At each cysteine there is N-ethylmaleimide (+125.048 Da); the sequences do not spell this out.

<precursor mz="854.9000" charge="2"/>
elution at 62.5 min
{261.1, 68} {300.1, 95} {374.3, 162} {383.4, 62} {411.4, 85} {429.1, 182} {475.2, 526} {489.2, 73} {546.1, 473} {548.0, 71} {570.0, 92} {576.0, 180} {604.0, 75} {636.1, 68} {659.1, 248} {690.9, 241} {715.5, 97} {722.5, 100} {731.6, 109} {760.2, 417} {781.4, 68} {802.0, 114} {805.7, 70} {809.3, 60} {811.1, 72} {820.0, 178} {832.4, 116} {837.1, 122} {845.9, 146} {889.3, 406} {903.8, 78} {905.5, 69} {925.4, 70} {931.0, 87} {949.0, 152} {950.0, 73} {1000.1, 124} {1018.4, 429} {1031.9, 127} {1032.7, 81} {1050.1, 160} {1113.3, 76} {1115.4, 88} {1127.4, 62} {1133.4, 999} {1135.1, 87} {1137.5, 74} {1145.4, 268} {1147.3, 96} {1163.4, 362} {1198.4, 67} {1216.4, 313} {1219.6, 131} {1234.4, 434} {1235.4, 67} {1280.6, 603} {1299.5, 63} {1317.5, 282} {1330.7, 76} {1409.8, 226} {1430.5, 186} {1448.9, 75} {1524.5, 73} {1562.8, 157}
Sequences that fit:
- SPDEFDEETLATINK: 0.99
Modified residues: none | Elemental formula: C73H113N17O30 | Monoisotopic mass: 1707.7839 Da | Mass error: +0.9 ppm | Bonds covered: 13 of 14 | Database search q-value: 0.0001
Fragment ions: {"261.1": "y2", "300.1": "b3", "374.3": "y3", "429.1": "b4", "475.2": "y4", "546.1": "y5", "548.0": "a5", "576.0": "b5", "659.1": "y6", "690.9": "b6", "760.2": "y7", "802.0": "b7-H2O", "811.1": "y14²⁺", "820.0": "b7", "845.9": "p-H2O²⁺", "889.3": "y8", "949.0": "b8", "950.0": "b8+i", "1018.4": "y9", "1050.1": "b9", "1115.4": "y10-H2O", "1133.4": "y10", "1145.4": "b10-H2O", "1163.4": "b10", "1216.4": "b11-H2O", "1234.4": "b11", "1235.4": "b11+i", "1280.6": "y11", "1317.5": "b12-H2O", "1430.5": "b13-H2O", "1524.5": "y13"}

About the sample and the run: Protease: trypsin. The instrument in this experiment was Orbitrap Fusion Lumos; ions were fragmented by CID. Expect fragment mass errors of up to 0.5 m/z.